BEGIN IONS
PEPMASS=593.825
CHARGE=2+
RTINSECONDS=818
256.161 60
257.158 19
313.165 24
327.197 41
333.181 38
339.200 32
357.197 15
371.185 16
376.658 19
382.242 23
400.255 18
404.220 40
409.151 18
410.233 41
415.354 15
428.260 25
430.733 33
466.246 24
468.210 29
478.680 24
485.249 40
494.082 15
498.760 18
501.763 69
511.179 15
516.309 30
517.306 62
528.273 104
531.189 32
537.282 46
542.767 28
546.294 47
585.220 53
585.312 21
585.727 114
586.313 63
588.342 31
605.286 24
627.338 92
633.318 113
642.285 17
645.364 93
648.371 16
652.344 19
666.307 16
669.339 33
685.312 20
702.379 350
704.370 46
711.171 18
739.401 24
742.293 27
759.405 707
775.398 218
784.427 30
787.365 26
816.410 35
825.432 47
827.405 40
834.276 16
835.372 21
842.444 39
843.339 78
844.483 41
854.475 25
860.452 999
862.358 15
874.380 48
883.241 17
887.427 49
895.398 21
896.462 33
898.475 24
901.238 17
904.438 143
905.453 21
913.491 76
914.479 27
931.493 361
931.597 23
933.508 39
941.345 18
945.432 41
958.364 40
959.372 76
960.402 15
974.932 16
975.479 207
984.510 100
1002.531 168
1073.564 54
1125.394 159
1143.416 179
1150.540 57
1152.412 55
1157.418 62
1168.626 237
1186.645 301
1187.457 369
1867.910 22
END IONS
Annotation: y3 +ASR (333.181), y4 +A (404.220), y5 +L (517.306), y6 +A (588.342), y7 +G (645.364), y8 +G (702.379), y9 +G (759.405), y10 +T (860.452), y10(2+) (430.733), y11 +A (931.493), y11(2+) (466.246), y12 +A (1002.531), y12(2+) (501.763), y13 +A (1073.564), y13(2+) (537.282), b3 +LAA (256.161), b4 +A (327.197), b11 (854.475), y10-H2O (842.444), y11-H2O (913.491), y11-NH3 (914.479), y12-H2O (984.510), y13-H2O(2+) (528.273), b5-H2O (410.233), b9-H2O (652.344), precursor-NH3(2+) (585.312), precursor (1186.645)
Candidate: LAAATGGGALAASR [high]
Formula: C49H87N17O17
Explained intensity: 51%
Cleavages seen: 11 of 13
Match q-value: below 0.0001
Protein: Mitochondrial glycine transporter (PDIGIT_LOCUS828, A0A9W4XGL9)
Taxon: Periconia digitata
Order not shown by the fragments: A12-R14

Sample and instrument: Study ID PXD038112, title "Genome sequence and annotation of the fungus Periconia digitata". Species sampled: Periconia digitata. Proteolysis was carried out with trypsin. MS/MS acquired on timsTOF Pro.